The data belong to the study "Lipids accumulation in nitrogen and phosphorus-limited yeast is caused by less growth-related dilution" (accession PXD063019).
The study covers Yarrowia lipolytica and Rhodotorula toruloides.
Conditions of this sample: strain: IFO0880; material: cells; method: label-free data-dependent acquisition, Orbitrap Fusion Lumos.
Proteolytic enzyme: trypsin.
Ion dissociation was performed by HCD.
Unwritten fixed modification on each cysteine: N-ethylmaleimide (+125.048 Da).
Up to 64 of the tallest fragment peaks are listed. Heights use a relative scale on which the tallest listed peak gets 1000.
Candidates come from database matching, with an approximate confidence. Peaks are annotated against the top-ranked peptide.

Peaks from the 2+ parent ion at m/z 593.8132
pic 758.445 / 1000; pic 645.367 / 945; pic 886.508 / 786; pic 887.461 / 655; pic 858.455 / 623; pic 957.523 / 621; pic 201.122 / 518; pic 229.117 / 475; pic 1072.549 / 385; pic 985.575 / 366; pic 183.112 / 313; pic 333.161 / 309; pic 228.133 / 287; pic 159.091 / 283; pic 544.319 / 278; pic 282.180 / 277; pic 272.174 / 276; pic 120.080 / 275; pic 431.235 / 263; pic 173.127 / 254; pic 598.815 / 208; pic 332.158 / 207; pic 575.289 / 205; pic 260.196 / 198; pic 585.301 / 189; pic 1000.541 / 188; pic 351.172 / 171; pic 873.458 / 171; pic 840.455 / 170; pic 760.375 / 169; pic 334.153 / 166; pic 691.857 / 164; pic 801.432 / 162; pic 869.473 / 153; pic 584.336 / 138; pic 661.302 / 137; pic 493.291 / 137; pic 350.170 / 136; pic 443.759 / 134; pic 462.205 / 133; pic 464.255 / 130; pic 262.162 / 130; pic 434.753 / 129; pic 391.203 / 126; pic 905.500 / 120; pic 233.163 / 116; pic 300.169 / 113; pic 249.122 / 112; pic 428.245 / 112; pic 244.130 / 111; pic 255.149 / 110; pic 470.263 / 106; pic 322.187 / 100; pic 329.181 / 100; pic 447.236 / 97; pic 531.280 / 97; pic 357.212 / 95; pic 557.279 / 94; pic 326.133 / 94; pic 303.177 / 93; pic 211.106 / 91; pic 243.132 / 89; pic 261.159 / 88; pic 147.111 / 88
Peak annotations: 531.280 (y4); 887.461 (y7); 1000.541 (y8); 300.169 (b2); 272.174 (a2); 585.301 (precursor-NH3^2); 159.091 (W immonium)
Candidate: WLENLQEVR
P(correct): 90%
Competing matches: n/a
Chemical formula: C53H83N15O16; Theoretical neutral mass: 1185.6142 Da; Precursor error: -2.0 ppm; Bonds covered: 3 of 8; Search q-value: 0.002; Neutral mass: 1185.612 Da; Residues the ladder does not order: E3-L5, Q6-R9